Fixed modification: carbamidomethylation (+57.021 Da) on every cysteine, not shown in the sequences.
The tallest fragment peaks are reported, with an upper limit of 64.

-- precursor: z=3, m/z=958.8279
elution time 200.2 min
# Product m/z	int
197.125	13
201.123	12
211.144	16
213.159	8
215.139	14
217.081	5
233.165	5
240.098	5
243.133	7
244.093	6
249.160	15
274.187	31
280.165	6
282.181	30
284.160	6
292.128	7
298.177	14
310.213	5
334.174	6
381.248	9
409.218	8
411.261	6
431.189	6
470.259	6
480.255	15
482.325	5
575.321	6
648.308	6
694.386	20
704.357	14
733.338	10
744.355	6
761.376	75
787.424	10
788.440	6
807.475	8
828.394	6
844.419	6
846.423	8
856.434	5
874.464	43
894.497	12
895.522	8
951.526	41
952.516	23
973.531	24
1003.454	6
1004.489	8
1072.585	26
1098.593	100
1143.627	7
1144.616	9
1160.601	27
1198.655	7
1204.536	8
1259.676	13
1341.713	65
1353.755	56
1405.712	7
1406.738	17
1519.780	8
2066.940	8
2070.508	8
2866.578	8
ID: LLDQLQYCESTGIPLAVVLGESELAR (prob. 0.90)
Modifications: only the fixed ones; Elemental formula: C126H208N32O42S; Explained intensity: 33%; Protein match: histidine--tRNA ligase (A0A3Q0KDC5); Protein positions: 476-501; Organism: Schistosoma mansoni; Order taken from the database: L1-Q4, L5-Y7, C8-I13, P14-L15, V18-L19, S22-R26
Peak identities: 761.38 = y7 | 1353.76 = y13 | 874.46 = b7 | 282.18 = PLA internal | 1072.59 = y10 | 973.53 = y9 | 694.39 = b6-NH3 | 704.36 = y6 | 381.25 = GIPL internal | 1143.63 = y11 | 575.32 = y5 | 744.36 = y7-NH3 | 470.26 = b4

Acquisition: The analysed material came from Schistosoma mansoni. Conditions of this sample: material: male posterior third (back end); time: adult, 45 days after mouse infection; sex: male. The proteins were cleaved with trypsin.